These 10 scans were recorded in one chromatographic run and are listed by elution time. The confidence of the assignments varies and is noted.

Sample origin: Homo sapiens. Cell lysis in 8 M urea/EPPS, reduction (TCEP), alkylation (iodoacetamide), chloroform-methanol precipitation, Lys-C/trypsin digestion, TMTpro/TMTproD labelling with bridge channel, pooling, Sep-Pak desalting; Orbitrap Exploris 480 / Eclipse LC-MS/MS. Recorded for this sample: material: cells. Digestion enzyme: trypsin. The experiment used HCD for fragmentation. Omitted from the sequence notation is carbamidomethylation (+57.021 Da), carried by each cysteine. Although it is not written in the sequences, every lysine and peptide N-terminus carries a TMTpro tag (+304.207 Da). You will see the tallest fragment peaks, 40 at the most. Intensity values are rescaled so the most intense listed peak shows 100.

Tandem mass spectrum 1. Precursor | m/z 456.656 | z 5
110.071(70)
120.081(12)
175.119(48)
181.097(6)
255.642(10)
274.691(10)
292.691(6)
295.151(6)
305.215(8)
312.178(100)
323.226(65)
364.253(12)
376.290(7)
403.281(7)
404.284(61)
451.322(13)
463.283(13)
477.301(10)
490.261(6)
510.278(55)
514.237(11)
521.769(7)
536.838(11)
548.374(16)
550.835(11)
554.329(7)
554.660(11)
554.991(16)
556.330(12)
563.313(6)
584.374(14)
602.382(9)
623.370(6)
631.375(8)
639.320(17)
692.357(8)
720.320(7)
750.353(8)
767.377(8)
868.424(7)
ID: unassigned

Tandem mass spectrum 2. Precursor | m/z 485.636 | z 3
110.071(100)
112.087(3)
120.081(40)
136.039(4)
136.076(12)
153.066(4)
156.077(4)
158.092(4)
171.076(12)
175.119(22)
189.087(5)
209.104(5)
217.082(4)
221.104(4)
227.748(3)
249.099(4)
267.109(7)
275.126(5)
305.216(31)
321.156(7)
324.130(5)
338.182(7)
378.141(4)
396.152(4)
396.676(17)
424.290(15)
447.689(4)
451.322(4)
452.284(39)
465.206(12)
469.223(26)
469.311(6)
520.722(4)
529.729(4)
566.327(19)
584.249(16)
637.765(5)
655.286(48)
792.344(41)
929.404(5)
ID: no reliable match
Part of the spectrum fits: FNTSEEHHADMYR, charge 4, m/z 485.98; its peaks: y1 175.12, y2 338.18, y3 469.22, b2 566.33, y4 584.25, y5 655.29, y6 792.34, y7 929.40

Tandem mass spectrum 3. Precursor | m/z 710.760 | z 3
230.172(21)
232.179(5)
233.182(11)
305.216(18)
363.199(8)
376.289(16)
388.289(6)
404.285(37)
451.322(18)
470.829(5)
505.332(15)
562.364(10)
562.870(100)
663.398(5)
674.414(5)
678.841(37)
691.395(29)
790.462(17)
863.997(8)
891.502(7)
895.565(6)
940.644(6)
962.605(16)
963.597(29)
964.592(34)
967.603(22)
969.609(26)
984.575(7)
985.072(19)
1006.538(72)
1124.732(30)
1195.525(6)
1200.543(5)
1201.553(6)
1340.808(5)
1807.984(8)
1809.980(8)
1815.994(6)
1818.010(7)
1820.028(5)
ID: unknown

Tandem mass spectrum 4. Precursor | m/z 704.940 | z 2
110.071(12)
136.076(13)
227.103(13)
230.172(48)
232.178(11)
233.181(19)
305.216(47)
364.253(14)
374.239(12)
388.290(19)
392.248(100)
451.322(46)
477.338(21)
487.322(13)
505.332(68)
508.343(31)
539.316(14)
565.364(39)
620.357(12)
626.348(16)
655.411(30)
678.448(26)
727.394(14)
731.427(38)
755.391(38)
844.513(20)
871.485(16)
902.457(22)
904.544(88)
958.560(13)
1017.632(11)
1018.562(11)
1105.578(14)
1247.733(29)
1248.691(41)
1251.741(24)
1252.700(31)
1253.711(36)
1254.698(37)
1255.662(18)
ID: SLPEINK
P(correct): 0.85
Next best: n/a
Matched peaks: [(451.32, "y1"), (565.36, "y2"), (678.45, "y3"), (904.54, "y5"), (1017.63, "y6"), (392.25, "b1"), (505.33, "b2"), (731.43, "b4"), (844.51, "b5"), (958.56, "b6"), (487.32, "b2-H2O"), (364.25, "a1"), (477.34, "a2"), (227.10, "internal-PE"), (305.22, "cleaved tag")]
Likely co-fragmented peptide: SFSEFGK, charge 2, m/z 705.40; its peaks: y2 508.34, b2 539.32, b3 626.35, y3 655.41, b4 755.39, y5 871.49, b5 902.46, y6 1018.56

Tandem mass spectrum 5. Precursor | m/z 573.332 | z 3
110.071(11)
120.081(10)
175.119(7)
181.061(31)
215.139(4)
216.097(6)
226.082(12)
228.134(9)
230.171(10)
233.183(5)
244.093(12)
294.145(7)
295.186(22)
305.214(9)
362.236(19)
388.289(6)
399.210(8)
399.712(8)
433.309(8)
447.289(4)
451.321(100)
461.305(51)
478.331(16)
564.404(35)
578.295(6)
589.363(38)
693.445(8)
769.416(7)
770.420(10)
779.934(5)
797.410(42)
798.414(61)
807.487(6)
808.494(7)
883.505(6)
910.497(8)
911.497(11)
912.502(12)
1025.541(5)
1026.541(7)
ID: no reliable match

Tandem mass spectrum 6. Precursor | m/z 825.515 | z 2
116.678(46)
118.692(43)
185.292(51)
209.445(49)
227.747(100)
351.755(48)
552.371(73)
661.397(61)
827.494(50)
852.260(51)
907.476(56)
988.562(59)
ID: no confident match

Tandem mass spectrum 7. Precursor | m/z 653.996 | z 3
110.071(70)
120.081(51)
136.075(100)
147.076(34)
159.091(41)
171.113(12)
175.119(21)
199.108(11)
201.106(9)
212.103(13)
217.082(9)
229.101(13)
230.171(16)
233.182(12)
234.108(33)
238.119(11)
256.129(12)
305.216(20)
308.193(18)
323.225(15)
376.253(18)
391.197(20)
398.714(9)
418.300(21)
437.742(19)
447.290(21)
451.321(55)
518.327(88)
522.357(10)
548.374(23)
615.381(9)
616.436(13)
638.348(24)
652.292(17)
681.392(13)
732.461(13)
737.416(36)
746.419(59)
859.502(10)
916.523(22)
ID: unassigned

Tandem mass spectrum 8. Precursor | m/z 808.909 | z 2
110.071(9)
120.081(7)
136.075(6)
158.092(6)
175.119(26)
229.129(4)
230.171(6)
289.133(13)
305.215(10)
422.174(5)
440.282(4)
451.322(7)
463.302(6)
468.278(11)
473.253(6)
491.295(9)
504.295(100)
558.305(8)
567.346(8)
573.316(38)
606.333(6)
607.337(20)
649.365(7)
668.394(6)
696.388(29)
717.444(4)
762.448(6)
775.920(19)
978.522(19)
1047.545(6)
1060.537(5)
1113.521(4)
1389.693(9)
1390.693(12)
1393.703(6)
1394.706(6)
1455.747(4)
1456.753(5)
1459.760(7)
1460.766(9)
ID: unassigned

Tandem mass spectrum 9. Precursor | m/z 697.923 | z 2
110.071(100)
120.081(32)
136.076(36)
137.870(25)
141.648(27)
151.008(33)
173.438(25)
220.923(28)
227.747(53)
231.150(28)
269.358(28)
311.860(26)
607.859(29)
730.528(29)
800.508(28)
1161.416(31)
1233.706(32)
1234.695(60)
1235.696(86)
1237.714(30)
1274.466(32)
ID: no peptide assigned

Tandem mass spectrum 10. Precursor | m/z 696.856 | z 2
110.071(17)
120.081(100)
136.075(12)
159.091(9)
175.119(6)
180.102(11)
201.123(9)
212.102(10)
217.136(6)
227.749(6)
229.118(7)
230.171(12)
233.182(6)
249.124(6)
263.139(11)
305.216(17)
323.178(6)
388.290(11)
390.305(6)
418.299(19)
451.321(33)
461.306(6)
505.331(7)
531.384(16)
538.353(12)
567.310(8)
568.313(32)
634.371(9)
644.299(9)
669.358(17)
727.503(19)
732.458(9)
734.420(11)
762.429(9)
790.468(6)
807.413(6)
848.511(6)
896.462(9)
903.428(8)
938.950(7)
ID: no peptide assigned